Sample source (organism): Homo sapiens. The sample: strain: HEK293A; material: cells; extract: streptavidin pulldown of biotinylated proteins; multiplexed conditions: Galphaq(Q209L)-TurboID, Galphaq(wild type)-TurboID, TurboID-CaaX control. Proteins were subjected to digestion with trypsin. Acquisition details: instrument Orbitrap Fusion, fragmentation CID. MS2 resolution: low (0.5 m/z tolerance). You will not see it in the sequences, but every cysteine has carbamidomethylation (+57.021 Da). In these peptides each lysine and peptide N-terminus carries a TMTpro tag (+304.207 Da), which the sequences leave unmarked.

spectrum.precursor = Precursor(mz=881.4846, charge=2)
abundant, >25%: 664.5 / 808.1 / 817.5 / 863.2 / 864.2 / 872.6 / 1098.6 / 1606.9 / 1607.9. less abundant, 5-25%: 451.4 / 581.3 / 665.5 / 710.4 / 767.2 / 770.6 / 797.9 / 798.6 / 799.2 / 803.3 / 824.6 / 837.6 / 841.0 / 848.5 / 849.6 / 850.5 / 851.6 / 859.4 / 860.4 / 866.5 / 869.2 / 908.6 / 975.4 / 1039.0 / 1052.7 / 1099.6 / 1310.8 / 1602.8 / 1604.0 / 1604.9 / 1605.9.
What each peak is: {"451.4": "y1", "581.3": "b2", "664.5": "y3", "665.5": "y3 isotope", "710.4": "b3", "850.5": "y5", "872.6": "precursor-H2O++", "1052.7": "y7", "1098.6": "b7", "1099.6": "b7 isotope", "1310.8": "y9"}
Assignment: FEETTADGRK
Estimated confidence: 99%
PTMs: only the fixed ones | Calculated monoisotopic mass: 1760.9554 Da | Mass error: -0.4 ppm | Share of listed intensity explained: 40% | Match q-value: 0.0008 | From protein: Fatty acid-binding protein 5 (FABP5, Q01469) | Organism: Homo sapiens | Precursor neutral mass: 1760.955 Da | Stretches of unproven order: A6-D7, G8-R9